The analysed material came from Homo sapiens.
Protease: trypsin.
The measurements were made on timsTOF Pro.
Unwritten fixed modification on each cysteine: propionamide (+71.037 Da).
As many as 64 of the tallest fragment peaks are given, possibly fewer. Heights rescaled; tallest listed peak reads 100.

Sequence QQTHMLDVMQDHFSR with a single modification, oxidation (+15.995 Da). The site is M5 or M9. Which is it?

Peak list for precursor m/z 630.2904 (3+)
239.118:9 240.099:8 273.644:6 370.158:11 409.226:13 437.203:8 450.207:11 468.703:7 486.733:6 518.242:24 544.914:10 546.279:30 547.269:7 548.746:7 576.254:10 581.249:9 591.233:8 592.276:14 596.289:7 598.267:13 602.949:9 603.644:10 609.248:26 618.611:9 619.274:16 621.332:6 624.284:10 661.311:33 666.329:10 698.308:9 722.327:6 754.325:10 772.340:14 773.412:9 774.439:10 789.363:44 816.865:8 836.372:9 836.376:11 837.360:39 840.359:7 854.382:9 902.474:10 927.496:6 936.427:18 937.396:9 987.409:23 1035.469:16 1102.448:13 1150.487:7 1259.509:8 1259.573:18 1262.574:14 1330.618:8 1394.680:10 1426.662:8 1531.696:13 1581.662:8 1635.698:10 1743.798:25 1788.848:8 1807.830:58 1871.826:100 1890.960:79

ion(s): y(8)^2 at 518.242, b(7) at 854.382 and y(8) at 1035.469 | fits: M9 | does not fit: M5. The modification lies on M9, hence QQTHMLDVM[+15.9949]QDHFSR.

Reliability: confident
Peak assignments:
  789.36 y(6)
  837.36 b(7)-NH3
  661.31 y(5)
  546.28 y(4)
  609.25 b(5)-NH3
  518.24 y(8)^2
  936.43 b(8)-NH3
  1035.47 y(8)
  772.34 y(6)-NH3
  409.23 y(3)
  1531.70 y(12)
  370.16 int THM
  544.91 y(13)^3
  624.28 parent-H2O^3
  836.37 b(7)-H2O
  854.38 b(7)
  239.12 b(2)-H2O
  240.10 b(2)-NH3
  816.87 y(13)^2
  1330.62 y(11)-CH4SO
  1150.49 y(9)
  468.70 y(7)^2
  722.33 b(6)-NH3
  273.64 y(4)^2